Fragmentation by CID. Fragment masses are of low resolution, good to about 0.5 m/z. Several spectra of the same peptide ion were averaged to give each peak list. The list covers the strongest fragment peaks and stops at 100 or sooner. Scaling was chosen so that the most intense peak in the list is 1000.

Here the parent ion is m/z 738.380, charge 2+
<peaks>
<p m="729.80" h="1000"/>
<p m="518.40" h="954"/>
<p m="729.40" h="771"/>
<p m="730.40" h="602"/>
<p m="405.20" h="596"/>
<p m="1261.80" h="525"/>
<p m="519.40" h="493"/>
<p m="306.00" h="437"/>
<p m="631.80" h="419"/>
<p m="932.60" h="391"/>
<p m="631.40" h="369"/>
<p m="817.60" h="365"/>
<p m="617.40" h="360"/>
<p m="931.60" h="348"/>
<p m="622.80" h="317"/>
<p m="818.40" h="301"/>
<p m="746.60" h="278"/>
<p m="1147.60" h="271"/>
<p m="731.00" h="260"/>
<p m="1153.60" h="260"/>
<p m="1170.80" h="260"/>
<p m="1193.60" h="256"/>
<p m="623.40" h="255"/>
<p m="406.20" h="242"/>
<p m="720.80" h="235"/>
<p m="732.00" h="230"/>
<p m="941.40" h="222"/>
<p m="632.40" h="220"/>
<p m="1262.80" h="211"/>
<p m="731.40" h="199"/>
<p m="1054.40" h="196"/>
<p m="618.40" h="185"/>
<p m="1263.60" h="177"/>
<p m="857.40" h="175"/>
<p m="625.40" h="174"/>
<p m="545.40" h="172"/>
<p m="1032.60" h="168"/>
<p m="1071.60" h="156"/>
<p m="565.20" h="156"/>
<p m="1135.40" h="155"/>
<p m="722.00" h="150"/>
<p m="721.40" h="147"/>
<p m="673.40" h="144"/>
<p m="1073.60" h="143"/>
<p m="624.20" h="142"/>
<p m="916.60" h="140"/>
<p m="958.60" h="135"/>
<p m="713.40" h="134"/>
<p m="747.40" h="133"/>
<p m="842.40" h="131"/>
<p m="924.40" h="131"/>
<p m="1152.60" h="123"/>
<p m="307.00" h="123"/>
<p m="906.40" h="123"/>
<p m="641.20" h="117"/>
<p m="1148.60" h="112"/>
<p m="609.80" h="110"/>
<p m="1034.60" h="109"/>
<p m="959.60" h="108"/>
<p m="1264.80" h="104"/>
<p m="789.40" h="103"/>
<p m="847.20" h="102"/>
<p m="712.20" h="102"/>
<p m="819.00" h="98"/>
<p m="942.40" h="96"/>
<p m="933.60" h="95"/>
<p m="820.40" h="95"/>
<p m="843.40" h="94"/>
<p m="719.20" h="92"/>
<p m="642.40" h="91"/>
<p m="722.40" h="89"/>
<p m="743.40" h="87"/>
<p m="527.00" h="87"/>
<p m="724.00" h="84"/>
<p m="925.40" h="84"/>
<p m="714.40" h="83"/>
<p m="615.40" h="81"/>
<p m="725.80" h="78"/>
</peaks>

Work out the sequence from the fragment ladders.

The neutral mass of the precursor (m/z 738.380, 2+) is 1474.745 Da.

y series, read from the C-terminus, beginning at water plus a proton (19.018):
y2 306.00: +286.98 = a gap that fits M + R, or T + W (order open)
y3 405.20: +99.20 = V
y4 518.40: +113.20 = L/I
y5 617.40: +99.00 = V
y6 746.60: +129.20 = E
y7 817.60: +71.00 = A
y8 931.60: +114.00 = N
y9 1032.60: +101.00 = T
y10 1147.60: +115.00 = D
y11 1261.80: +114.20 = N
From the end of the y ladder to the whole peptide (MH+): 213.95 = a gap that fits D + V, or L/I + T (order open)

The b ladder begins at 1.007 (a proton) and is read from the N-terminus:
b? 545.40: +544.39 = unidentified residues
b? 958.60: +413.20 = unidentified residues
b? 1071.60: +113.00 = L/I
b? 1170.80: +99.20 = V
Between the last b ion and the whole peptide (MH+ - H2O): 286.94 = a gap that fits M + R, or T + W (order open)

Together the steps give {213.95}NDTNAEVLV{286.98}, with each open stretch written as its mass. Leu and Ile weigh the same, so both are written L.

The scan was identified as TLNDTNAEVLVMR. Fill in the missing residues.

213.95 Da is TL, whose residues add up to 214.132.
286.98 Da is MR, whose residues add up to 287.142.
The whole peptide comes to 1474.745 Da, against 1474.745 measured.

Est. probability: 99%
Fragment ions:
306.00  y2+
405.20  y3+
518.40  y4+
545.40  b5+
617.40  y5+
618.40  y5+ isotope
631.80  y11++
713.40  b7-NH3+
729.80  prec-H2O++
746.60  y6+
747.40  y6+ isotope
817.60  y7+
842.40  b8-NH3+
931.60  y8+
958.60  b9+
1032.60  y9+
1071.60  b10+
1147.60  y10+
1148.60  y10+ isotope
1152.60  b11-H2O+
1153.60  b11-NH3+
1170.80  b11+
1261.80  y11+
1262.80  y11+ isotope